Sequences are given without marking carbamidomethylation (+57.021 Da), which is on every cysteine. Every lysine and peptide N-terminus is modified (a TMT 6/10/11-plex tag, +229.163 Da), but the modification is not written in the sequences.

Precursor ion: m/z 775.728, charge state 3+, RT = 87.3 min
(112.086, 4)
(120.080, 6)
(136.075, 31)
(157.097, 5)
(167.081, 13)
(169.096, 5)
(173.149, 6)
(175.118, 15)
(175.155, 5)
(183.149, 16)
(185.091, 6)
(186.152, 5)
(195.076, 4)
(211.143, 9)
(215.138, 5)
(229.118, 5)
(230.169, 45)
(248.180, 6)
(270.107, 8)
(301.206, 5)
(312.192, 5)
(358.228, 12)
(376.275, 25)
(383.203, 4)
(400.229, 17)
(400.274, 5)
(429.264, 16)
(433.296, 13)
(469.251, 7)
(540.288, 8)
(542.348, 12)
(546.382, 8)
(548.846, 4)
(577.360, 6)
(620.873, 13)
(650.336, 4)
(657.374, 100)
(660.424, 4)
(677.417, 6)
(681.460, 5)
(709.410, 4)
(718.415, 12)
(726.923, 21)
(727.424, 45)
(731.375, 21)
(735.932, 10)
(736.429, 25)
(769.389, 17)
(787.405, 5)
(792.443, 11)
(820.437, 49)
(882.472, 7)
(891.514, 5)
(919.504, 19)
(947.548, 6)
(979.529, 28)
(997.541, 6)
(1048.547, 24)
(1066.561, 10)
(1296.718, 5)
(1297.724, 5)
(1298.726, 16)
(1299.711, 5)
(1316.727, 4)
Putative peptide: QALDYVELSPLTQAS(ph)PQR
Chance of being right: 0.98
PTMs: phosphorylation on S15 | Elemental formula: C96[13C]4H163N25[15N]O35P | Theoretical neutral mass: 2324.1616 Da | From protein: TRIO and F-actin-binding protein (TRIOBP, Q9H2D6) | Residues the ladder does not order: L8-S15, P16-Q17
Ion assignments:
mz,ion
112.09,imm. R-NH3
136.08,imm. Y
157.10,internal SP-CO
167.08,internal SP-H2O
175.12,y1
183.15,internal PL-CO
185.09,internal SP
211.14,internal PL
215.14,internal LT
229.12,internal LD
230.17,cleaved tag
312.19,internal PLT
358.23,b1
383.20,y3-NH3
400.23,y3
429.26,b2
469.25,y4-H3PO4
540.29,y5-H3PO4
542.35,b3
657.37,b4
769.39,y7-H3PO4
792.44,a5
820.44,b5
882.47,y8-H3PO4
891.51,a6
919.50,b6
979.53,y9-H3PO4
1048.55,b7
1066.56,y10-H3PO4

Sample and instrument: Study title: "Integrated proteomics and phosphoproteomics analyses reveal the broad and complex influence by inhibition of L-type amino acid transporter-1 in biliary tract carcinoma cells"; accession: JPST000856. Organism of origin: Homo sapiens. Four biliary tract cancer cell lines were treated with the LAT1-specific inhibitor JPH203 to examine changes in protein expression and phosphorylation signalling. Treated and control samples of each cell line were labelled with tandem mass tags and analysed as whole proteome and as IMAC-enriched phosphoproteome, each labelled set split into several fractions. Experimental condition: strain: HuCCT1; material: biliary tract cancer cells; extract: IMAC phosphopeptide enrichment. Proteolytic enzyme: trypsin. Measured on Q Exactive.